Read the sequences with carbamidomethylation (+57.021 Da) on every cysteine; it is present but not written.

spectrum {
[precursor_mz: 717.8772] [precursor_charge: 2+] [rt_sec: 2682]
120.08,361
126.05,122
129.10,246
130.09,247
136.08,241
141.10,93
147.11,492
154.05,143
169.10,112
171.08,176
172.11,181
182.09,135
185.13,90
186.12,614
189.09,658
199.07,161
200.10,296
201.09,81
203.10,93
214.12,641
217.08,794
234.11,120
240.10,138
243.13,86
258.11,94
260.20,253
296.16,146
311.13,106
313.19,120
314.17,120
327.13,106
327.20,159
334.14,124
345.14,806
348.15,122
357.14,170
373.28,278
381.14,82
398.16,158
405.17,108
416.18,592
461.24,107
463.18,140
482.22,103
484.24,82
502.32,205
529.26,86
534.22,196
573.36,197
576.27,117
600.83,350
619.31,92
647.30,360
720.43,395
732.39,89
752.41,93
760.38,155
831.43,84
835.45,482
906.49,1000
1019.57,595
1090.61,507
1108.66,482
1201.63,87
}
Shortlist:
#1 SEQALADFAELIK - confident
Modifications: none; Elemental formula: C64H103N15O22; Precursor mass error: -0.3 ppm; Share of listed intensity explained: 69%; Bond coverage: 11 of 12; Source protein: Lysosomal Pro-X carboxypeptidase (PRCP, P42785); Organism: Homo sapiens; Observed mass: 1433.740 Da; Order taken from the database: S1-E2
Fragment matches:
immonium F	120.08
y(1)-18	129.10
y(1)-17	130.09
y(1)	147.11
int. QA-28	172.11
int. AL	185.13
a(2)	189.09
b(2)-18	199.07
int. QA	200.10
int. AE	201.09
b(2)	217.08
int. EQ-18	240.10
int. EL	243.13
int. EQ	258.11
y(2)	260.20
int. AEL-18	296.16
int. QAL	313.19
int. AEL	314.17
b(3)-18	327.13
int. ADF	334.14
b(3)	345.14
int. FAE	348.15
y(3)	373.28
b(4)-18	398.16
int. ADFA	405.17
b(4)	416.18
int. FAEL	461.24
int. DFAE	463.18
y(4)	502.32
b(5)	529.26
y(5)	573.36
y(11)-18^2	600.83
y(6)	720.43
y(7)	835.45
y(8)	906.49
y(9)	1019.57
y(10)	1090.61
y(11)-17	1201.63

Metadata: Biological source: Homo sapiens. Sample conditions: material: urine; clinical group: healthy; extract: protein fraction (ultrafiltration retentate, digested); fraction: fraction 3-5; method: LC-MS/MS, Q Exactive. Fragmentation used: HCD.